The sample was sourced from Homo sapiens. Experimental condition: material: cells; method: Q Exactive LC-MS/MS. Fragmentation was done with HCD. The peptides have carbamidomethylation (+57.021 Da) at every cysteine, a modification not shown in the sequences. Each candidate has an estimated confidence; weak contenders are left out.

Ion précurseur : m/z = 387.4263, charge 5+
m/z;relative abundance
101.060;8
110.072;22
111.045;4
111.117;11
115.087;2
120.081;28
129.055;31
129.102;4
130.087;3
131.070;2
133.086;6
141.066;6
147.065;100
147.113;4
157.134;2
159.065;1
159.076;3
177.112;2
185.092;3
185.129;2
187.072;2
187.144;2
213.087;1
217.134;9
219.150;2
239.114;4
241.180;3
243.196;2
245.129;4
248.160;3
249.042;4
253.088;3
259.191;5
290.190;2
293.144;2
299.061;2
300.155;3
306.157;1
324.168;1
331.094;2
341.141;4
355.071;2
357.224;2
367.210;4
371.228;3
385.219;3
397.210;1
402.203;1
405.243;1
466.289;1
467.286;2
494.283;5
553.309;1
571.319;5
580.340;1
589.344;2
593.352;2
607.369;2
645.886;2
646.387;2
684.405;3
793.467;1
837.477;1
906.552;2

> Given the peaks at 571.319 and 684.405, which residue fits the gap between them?
The two peaks differ by 113.086; this matches leucine or isoleucine (L/I), residue mass 113.084.

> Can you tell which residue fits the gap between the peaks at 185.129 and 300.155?
Taking the difference yields 115.026, in agreement with aspartate (D), residue mass 115.027.

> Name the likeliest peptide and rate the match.
#1 IADPFVLSRHILSVHTK: 0.99

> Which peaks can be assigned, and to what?
147.11 → y1
248.16 → y2
385.22 → y3
571.32 → y5
684.41 → y6
589.34 → y10++
645.89 → y11++
185.13 → b2
300.16 → b3
397.21 → b4
129.10 → y1-H2O
130.09 → y1-NH3
367.21 → y3-H2O
553.31 → y5-H2O
580.34 → y10-H2O++
157.13 → a2
306.16 → internal SVH-H2O
324.17 → internal SVH
357.22 → internal LSR
494.28 → internal LSRH
110.07 → imm H
120.08 → imm F
646.39 → y11++ iso1

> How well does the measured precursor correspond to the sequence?
Error +0.3 ppm vs. calculated m/z 387.4262.